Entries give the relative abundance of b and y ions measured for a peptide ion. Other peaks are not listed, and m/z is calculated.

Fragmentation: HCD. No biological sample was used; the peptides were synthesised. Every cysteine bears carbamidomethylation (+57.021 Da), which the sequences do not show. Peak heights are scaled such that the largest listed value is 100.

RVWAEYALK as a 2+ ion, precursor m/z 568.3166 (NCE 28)
147.113	53	y1
260.197	31	y2
331.234	10	y3
403.203	8	b6++
438.722	9	b7++
442.256	2	b3
494.297	15	y4
513.293	4	b4
642.336	40	b5
694.377	2	y6
805.399	36	b6
876.436	100	b7
880.456	2	y7
979.525	4	y8
989.520	71	b8

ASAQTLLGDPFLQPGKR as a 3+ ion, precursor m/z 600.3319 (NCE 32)
159.076	18	b2
175.119	13	y1
229.148	4	y4++
230.114	7	b3
349.719	3	y6++
358.172	6	b4
457.288	79	y4
459.220	3	b5
471.780	100	y8++
529.293	9	y9++
557.804	33	y10++
585.347	34	y5
614.346	41	y11++
670.888	19	y12++
698.431	28	y6
721.412	24	y13++
785.441	3	y14++
820.960	3	y15++
845.499	13	y7
942.552	71	y8
1057.579	6	y9
1114.600	23	y10
1227.684	9	y11

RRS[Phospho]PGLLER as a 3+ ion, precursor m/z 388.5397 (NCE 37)
157.108	56	b2++
175.119	100	y1
209.126	4	y3++
240.608	22	b3++
289.134	1	b4++
304.162	38	y2
313.210	6	b2
317.645	12	b5++
342.706	6	y6++
374.187	6	b6++
417.246	88	y3
530.330	35	y4
587.351	60	y5
684.404	65	y6
747.366	1	b6

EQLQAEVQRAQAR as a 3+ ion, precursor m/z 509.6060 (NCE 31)
175.119	4	y1
258.108	10	b2
301.180	2	y5++
365.209	6	y6++
371.193	1	b3
414.744	16	y7++
445.252	2	y4
479.265	29	y8++
514.783	100	y9++
578.813	89	y10++
635.355	98	y11++
699.384	2	y12++

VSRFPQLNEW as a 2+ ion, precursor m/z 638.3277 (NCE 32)
187.108	3	b2
205.097	68	y1
294.169	3	b5++
334.140	7	y2
343.209	43	b3
358.198	23	b6++
414.740	7	b7++
448.183	6	y3
471.761	12	b8++
490.277	41	b4
536.283	26	b9++
587.330	9	b5
715.389	100	b6
786.378	6	y6
828.473	68	b7
942.516	89	b8
1071.558	67	b9
1089.548	9	y8
1176.580	5	y9

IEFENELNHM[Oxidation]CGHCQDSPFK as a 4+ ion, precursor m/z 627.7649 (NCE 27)
147.113	6	y1
243.134	27	b2
391.234	2	y3
478.266	8	y4
618.250	1	y10++
625.924	1	y15+++
663.938	16	y16+++
691.768	3	y11++
706.952	13	y17+++
755.975	100	y18+++
760.297	7	y12++
798.989	31	y19+++
817.319	10	y13++
873.861	8	y14++
881.382	3	y7
938.382	7	y15++
995.404	12	y16++
1059.925	4	y17++